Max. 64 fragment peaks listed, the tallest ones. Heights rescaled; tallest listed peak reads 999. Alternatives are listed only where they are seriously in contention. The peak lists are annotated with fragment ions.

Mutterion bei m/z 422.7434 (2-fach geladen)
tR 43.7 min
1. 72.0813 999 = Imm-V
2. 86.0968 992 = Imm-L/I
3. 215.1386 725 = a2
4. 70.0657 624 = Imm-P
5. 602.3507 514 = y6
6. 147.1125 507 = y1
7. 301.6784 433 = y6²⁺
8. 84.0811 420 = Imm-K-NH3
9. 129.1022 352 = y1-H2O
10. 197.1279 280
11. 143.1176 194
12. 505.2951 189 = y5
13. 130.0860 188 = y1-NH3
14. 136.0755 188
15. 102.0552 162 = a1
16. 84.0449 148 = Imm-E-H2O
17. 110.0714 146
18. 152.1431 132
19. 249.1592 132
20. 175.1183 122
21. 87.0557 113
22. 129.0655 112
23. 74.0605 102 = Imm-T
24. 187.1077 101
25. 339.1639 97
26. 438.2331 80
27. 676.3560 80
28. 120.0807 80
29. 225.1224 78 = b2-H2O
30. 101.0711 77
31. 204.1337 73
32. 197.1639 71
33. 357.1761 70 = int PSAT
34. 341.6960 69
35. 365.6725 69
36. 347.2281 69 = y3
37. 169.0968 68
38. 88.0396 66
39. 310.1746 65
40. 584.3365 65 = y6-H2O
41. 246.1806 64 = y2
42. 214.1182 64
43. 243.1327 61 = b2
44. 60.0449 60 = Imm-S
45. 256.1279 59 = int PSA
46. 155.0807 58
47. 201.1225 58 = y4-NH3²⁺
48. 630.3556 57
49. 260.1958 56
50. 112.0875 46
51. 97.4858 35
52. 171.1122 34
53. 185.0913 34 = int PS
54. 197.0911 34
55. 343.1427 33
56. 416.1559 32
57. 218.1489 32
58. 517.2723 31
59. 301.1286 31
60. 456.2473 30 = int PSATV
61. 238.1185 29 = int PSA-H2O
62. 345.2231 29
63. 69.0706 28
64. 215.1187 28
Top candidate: EIPSATVK
Estimated confidence: confident, 99%
Mods: none
Monoisotopic mass: 843.4702 Da
Share of listed intensity explained: 70%
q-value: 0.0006
Source protein: EH domain-containing and endocytosis protein 1 (EDE1, P34216)
Species: Saccharomyces cerevisiae
Neutral mass: 843.472 Da
Residues the ladder does not order: E1-I2, S4-A5

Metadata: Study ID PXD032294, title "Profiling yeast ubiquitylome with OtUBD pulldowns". The material is from Saccharomyces cerevisiae. Sample details: material: whole cell lysate, affinity pulldown eluate; medium: YPD; time: mid-exponential phase. Digest: trypsin. Instrument: Q Exactive.